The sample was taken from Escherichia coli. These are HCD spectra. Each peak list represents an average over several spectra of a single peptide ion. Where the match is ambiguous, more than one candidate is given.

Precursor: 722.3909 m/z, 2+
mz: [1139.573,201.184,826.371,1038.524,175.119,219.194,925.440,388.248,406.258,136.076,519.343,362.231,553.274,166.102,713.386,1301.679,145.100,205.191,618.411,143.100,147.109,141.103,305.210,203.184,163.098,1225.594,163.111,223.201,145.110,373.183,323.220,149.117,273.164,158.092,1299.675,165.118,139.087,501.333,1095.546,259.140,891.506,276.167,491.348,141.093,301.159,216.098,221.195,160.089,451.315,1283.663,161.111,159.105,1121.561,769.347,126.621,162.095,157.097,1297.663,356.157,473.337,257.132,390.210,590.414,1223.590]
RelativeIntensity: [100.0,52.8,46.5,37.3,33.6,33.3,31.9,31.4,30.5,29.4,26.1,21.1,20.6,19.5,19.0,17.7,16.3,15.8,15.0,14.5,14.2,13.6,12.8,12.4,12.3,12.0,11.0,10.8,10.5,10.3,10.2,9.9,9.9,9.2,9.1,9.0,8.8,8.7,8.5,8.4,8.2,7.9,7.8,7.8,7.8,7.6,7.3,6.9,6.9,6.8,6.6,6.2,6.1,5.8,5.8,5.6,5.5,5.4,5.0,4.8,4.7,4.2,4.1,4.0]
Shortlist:
- [+304.2054]-TLVGSEYNTR (firm, 99%)
Elemental formula: C55[13C]7H102N17[15N]O21
Explained intensity: 39%
Organism: Escherichia coli
What each peak is:
m/z 175.119: y1+
m/z 276.167: y2+
m/z 390.210: y3+
m/z 553.274: y4+
m/z 769.347: y6+
m/z 826.371: y7+
m/z 925.440: y8+
m/z 1038.524: y9+
m/z 406.258: b1+
m/z 519.343: b2+
m/z 618.411: b3+
m/z 891.506: b6+
m/z 158.092: y1-NH3+
m/z 259.140: y2-NH3+
m/z 373.183: y3-NH3+
m/z 501.333: b2-H2O+
m/z 491.348: a2+
m/z 590.414: a3+
m/z 713.386: p-H2O++
m/z 136.076: immonium Y
m/z 305.210: cleaved tag